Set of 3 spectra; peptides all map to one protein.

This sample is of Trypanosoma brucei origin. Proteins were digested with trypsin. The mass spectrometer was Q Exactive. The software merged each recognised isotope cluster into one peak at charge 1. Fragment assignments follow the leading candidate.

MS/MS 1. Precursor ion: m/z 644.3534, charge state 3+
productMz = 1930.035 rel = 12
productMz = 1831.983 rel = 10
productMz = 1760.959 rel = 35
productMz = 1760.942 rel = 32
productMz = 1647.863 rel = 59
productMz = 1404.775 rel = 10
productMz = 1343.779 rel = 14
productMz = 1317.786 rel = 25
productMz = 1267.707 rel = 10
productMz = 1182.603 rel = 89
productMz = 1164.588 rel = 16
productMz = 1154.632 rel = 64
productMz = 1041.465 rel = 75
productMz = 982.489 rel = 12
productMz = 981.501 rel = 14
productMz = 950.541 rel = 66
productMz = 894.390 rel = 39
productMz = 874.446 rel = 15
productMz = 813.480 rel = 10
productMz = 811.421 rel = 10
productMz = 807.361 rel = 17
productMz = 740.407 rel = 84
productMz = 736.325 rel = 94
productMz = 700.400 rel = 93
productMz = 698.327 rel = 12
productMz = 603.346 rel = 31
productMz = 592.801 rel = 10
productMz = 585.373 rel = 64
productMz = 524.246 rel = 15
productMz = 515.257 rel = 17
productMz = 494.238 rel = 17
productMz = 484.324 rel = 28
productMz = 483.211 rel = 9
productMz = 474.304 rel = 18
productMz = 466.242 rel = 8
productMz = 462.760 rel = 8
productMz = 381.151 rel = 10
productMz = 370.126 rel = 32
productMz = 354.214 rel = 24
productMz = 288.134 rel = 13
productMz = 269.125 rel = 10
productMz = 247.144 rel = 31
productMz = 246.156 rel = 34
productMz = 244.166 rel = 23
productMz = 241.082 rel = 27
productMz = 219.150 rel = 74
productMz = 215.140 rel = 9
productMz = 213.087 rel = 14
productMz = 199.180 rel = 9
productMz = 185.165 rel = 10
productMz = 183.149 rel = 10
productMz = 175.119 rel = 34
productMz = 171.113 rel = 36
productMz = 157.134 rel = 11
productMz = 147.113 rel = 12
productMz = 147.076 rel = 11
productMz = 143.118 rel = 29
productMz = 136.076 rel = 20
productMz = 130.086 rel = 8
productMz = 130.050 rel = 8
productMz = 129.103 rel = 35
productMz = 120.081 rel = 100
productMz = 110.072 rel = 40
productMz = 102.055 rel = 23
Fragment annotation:
175.119  y1 +R
474.304  y4 +SIV
603.346  y5 +E
740.407  y6 +H
950.541  y8 +PI
1154.632  y10 +GF
1267.707  y11 +I
1404.775  y12 +H
1647.863  y15 +GAD
1760.942  y16 +I
1831.983  y17 +A
171.113  b2 +VA
143.118  a2
381.151  GADH internal
102.055  imm. E
110.072  imm. H
120.081  imm. F
Best candidate: VAIGADHIGFPIHESIVR
Chance of being right: 0.99
Could also be: -

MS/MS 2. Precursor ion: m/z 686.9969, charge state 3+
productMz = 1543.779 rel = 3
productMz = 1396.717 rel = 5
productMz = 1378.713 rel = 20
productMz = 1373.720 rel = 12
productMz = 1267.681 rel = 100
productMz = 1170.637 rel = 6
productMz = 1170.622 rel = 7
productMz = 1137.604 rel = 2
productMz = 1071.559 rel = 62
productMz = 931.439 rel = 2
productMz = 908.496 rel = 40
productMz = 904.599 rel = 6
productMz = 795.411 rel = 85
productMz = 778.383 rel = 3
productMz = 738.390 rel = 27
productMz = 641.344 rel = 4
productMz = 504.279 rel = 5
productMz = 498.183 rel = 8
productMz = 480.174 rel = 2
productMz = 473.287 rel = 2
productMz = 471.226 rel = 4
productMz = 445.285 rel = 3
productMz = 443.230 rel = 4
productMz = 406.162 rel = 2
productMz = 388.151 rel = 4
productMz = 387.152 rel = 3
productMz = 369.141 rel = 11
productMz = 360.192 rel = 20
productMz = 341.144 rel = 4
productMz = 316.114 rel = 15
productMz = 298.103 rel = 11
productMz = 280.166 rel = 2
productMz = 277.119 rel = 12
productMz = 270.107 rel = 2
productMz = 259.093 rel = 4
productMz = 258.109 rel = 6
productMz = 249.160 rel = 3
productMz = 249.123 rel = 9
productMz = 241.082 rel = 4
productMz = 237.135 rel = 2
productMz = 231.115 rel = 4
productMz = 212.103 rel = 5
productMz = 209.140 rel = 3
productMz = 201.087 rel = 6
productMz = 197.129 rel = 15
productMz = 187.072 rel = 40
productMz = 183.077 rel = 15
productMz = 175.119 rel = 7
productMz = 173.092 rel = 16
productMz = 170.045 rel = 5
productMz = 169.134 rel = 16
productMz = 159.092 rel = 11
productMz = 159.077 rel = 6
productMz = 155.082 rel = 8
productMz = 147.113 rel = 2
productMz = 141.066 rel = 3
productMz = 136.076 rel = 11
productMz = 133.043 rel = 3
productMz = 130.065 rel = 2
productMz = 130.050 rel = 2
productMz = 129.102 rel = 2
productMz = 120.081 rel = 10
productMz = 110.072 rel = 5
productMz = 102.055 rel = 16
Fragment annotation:
175.119  y1 +R
504.279  y4 +SLE
738.390  y6 +PH
795.411  y7 +G
908.496  y8 +I
1071.559  y9 +Y
1170.622  y10 +V
1267.681  y11 +P
1396.717  y12 +E
1543.779  y13 +F
201.087  b2 +EA
258.109  b3 +G
387.152  b4 +E
778.383  y7-NH3
1378.713  y12-H2O
183.077  b2-H2O
369.141  b4-H2O
498.183  b5-H2O
102.055  a1
173.092  a2
155.082  GP internal
159.077  GE-CO internal
169.134  PV-CO internal
187.072  GE internal
197.129  PV internal
241.082  EE-H2O internal
249.123  EF-CO internal
259.093  EE internal
277.119  EF internal
298.103  GEE-H2O internal
316.114  GEE internal
360.192  PVY internal
388.151  EEF-H2O internal
406.162  EEF internal
110.072  imm. H
120.081  imm. F
136.076  imm. Y
Best candidate: EAGEEFEPVYIGPHSLER
Chance of being right: 0.99
Could also be: -

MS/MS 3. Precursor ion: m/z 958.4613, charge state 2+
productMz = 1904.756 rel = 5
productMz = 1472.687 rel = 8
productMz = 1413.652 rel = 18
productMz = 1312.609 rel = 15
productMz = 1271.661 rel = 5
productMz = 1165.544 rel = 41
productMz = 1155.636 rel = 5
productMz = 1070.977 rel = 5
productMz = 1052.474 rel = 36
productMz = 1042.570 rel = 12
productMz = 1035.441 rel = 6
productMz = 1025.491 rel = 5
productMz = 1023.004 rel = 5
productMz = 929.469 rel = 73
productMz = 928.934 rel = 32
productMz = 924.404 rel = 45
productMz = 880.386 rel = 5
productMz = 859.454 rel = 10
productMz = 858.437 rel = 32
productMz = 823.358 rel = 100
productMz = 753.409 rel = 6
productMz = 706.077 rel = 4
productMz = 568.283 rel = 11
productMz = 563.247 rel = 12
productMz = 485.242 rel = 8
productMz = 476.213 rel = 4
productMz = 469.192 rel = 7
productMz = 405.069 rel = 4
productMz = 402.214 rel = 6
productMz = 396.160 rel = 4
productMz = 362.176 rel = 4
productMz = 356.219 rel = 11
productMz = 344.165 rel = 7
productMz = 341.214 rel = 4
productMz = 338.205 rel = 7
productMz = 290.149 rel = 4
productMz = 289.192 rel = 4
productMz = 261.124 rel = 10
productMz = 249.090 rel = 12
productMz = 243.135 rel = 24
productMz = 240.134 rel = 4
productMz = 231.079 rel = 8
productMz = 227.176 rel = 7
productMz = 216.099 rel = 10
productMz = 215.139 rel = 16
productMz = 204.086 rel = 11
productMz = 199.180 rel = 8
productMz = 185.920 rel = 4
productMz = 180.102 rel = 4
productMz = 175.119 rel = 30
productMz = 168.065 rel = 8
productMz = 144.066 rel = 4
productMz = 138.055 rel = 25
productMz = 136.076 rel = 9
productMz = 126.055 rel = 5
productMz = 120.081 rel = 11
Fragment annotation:
175.119  y1 +R
290.149  y2 +D
476.213  y4 +GE
563.247  y5 +S
823.358  y7 +PY
924.404  y8 +T
1052.474  y9 +Q
1165.544  y10 +L
1312.609  y11 +F
1413.652  y12 +T
243.135  b2 +EI
356.219  b3 +I
1035.441  y9-NH3
338.205  b3-H2O
485.242  b4-H2O
215.139  a2
199.180  II-CO internal
227.176  II internal
231.079  M(+15.99)T-H2O internal
249.090  M(+15.99)T internal
261.124  PY internal
344.165  IM(+15.99)T-H2O internal
362.176  IM(+15.99)T internal
396.160  M(+15.99)TF internal
120.081  imm. F
136.076  imm. Y
Best candidate: EIIM(+15.99)TFLQTPYSGEDR
Chance of being right: 0.99
Could also be: -

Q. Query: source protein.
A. Ribose 5-phosphate isomerase, putative (Tb11.01.0700, Q384D1).

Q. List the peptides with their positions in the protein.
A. VAIGADHIGFPIHESIVR (5-22), EAGEEFEPVYIGPHSLER (26-43), EIIMTFLQTPYSGEDR (122-137).

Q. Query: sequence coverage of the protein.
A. Residues covered: 52; residues in the protein: 155; coverage: 34%.